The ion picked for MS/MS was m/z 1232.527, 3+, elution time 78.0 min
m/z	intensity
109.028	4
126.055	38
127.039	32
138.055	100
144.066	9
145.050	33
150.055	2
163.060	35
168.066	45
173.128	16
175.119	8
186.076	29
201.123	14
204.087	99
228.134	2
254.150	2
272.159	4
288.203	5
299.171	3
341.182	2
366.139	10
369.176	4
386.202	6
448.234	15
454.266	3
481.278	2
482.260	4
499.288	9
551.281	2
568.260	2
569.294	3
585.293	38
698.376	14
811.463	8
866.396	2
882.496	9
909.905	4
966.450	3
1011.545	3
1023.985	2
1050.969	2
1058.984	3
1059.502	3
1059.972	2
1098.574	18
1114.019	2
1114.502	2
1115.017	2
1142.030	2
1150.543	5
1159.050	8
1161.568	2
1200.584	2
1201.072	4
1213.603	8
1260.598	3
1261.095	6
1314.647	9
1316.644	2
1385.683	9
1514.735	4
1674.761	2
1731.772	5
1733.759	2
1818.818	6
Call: TVAN(HexNAc2Hex6)LSGC(cam)EATDSEALIHC(cam)LR [highly likely, 90%]
PTMs: an N-glycan of composition HexNAc2Hex6 on N4, carbamidomethylation on C8 and carbamidomethylation on C19; Calculated mass: 3694.5595 Da; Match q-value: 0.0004; Species: Mus musculus; Precursor neutral mass: 3694.559 Da; Order not shown by the fragments: T1-V2
Peak identities:
- 138.055: HexNAc fragment
- 144.066: HexNAc fragment
- 168.066: HexNAc-2H2O
- 173.128: a(2)
- 175.119: y(1)
- 186.076: HexNAc-H2O
- 201.123: b(2)
- 204.087: HexNAc
- 228.134: NL internal
- 254.150: b(3)-H2O
- 272.159: b(3)
- 288.203: y(2)
- 299.171: ANL internal
- 341.182: y(5)-NH3²⁺
- 366.139: HexHexNAc
- 369.176: b(4)-NH3
- 386.202: b(4)
- 448.234: y(3)
- 481.278: b(5)-H2O
- 482.260: b(5)-NH3
- 499.288: b(5)
- 568.260: y(4)-NH3
- 569.294: b(6)-NH3
- 585.293: y(4)
- 698.376: y(5)
- 811.463: y(6)
- 866.396: y(15)²⁺
- 882.496: y(7)
- 909.905: y(16)²⁺
- 966.450: y(17)²⁺
- 1011.545: y(8)
- 1058.984: y(19)²⁺
- 1098.574: y(9)
- 1159.050: Y0²⁺
- 1213.603: y(10)
- 1260.598: Y1²⁺
- 1261.095: Y1²⁺ iso1
- 1314.647: y(11)
- 1385.683: y(12)
- 1514.735: y(13)
- 1674.761: y(14)
- 1731.772: y(15)
- 1818.818: y(16)

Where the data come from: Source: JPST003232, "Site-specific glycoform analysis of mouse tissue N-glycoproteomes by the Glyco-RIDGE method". The sample originates from Mus musculus. The protease used was trypsin. The data come from LTQ Orbitrap Velos.